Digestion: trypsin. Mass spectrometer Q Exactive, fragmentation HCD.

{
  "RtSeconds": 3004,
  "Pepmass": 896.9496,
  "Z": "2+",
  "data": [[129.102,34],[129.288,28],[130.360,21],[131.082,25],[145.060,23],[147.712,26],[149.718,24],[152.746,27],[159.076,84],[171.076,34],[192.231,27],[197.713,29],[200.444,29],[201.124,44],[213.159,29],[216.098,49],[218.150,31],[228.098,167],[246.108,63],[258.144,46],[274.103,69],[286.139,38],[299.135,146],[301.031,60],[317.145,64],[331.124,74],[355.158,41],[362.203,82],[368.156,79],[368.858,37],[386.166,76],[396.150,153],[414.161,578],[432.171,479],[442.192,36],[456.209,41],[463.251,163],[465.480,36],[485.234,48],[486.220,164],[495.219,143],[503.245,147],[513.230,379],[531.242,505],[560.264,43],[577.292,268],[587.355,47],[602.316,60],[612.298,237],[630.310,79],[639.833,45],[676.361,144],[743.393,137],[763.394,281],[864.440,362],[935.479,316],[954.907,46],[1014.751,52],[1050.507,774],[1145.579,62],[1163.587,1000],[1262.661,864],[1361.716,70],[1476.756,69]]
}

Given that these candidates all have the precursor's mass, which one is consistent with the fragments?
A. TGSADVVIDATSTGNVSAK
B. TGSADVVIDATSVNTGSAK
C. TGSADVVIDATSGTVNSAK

Result: B, TGSADVVIDATSVNTGSAK. Matched b and y ions per candidate: 17 for A, 20 for B and 17 for C.

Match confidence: 99%
What each peak is:
y12 1163.587
y13 1262.661
y11 1050.507
b5-H2O 414.161
b6 531.242
b5 432.171
b6-H2O 513.230
y9 864.440
y10 935.479
y8 763.394
y6 577.292
b7-H2O 612.298
b3-H2O 228.098
y5 463.251
a6 503.245
b4-H2O 299.135
y7 676.361
b8 743.393
b2 159.076
y4 362.203
b7 630.310
int GSAD 331.124
y14 1361.716
int SAD 274.103
y15 1476.756
b4 317.145
b3 246.108
y12-H2O 1145.579
a7 602.316
int NT 216.098
y2-NH3 201.124
y6-NH3 560.264
int ADV 286.139
y1-H2O 129.102
y2 218.150
int VI 213.159
a2 131.082
int GS 145.060